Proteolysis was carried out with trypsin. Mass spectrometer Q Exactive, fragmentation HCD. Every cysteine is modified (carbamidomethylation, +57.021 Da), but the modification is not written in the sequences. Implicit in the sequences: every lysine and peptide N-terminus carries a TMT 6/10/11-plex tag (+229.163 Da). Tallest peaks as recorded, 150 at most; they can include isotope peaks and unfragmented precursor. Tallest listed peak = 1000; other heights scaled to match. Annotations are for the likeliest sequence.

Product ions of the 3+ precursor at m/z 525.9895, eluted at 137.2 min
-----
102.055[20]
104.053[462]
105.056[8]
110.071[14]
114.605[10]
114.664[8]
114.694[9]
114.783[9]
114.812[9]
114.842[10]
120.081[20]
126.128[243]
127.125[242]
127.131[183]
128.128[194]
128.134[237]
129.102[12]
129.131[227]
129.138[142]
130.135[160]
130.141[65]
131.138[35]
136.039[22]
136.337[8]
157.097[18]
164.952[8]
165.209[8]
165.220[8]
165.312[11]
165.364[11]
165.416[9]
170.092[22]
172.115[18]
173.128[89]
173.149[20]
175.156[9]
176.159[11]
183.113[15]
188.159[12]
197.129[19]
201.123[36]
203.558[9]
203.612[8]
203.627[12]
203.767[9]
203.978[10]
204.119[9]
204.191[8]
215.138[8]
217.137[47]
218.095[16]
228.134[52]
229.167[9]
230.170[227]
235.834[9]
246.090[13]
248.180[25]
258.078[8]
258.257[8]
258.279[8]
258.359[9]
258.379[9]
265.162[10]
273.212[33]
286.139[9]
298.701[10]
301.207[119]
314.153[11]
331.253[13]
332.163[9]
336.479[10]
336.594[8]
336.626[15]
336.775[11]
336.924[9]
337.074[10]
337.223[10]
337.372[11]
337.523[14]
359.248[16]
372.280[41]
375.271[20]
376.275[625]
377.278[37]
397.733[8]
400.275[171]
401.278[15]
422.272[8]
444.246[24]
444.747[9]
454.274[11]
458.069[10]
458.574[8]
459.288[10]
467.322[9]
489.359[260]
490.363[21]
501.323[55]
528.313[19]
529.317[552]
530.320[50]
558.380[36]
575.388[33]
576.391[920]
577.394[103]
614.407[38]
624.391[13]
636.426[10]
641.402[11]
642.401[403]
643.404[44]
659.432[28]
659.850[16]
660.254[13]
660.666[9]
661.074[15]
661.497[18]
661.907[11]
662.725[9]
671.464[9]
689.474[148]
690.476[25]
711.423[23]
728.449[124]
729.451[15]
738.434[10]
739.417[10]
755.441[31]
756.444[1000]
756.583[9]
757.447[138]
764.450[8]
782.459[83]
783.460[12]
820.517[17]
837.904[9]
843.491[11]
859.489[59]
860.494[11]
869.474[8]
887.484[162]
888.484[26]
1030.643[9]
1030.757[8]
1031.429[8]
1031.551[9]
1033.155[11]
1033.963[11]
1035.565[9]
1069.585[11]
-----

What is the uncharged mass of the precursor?
Multiplying (m/z − 1.00728) by 3 gives a neutral mass of 1574.947 Da.

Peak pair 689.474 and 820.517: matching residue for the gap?
The gap comes to 131.043. The residue that fits is methionine (M), residue mass 131.040.

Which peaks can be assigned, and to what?
y1 +K: 376.28
y2 +L: 489.36
y3 +S: 576.39
y4 +I: 689.47
y5 +M: 820.52
b1 +A: 301.21
b2 +V: 400.28
b3 +E: 529.32
b4 +L: 642.40
b5 +N: 756.44
b6 +M: 887.48
y1-NH3: 359.25
y3-H2O: 558.38
y4-H2O: 671.46
b4-H2O: 624.39
b5-H2O: 738.43
b5-NH3: 739.42
b6-H2O: 869.47
b8-H2O: 1069.59
a1: 273.21
a2: 372.28
a3: 501.32
a4: 614.41
a5: 728.45
a6: 859.49
internal IS-CO: 173.13
internal IS-H2O: 183.11
internal IS: 201.12
internal NM-CO: 218.10
internal LN: 228.13
internal NM: 246.09
internal MIS-H2O: 314.15
internal MIS: 332.16
imm(E): 102.06
imm(M): 104.05
tag ion: 230.17
tag reporter: 126.13
tag reporter: 127.13
tag reporter: 127.13
tag reporter: 128.13
tag reporter: 128.13
tag reporter: 129.13
tag reporter: 129.14
tag reporter: 130.14
tag reporter: 130.14
tag reporter: 131.14
imm(M) iso1: 105.06
y1 iso1: 377.28
b2 iso1: 401.28
y2 iso1: 490.36
b3 iso1: 530.32
y3 iso1: 577.39
b4 iso1: 643.40
y4 iso1: 690.48
a5 iso1: 729.45
b5 iso1: 757.45
a6 iso1: 860.49
b6 iso1: 888.48

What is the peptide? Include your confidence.
1. AVELNMISLK (very strong)

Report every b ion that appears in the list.
b1, b2, b3, b4, b5 and b6.

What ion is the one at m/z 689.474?
m/z 689.474, ion y4, the last 4 residues (ISLK), charge 1+.

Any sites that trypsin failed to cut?
No site was missed.

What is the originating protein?
Phosphoserine aminotransferase (Psat1, Q99K85), residues 324 to 333.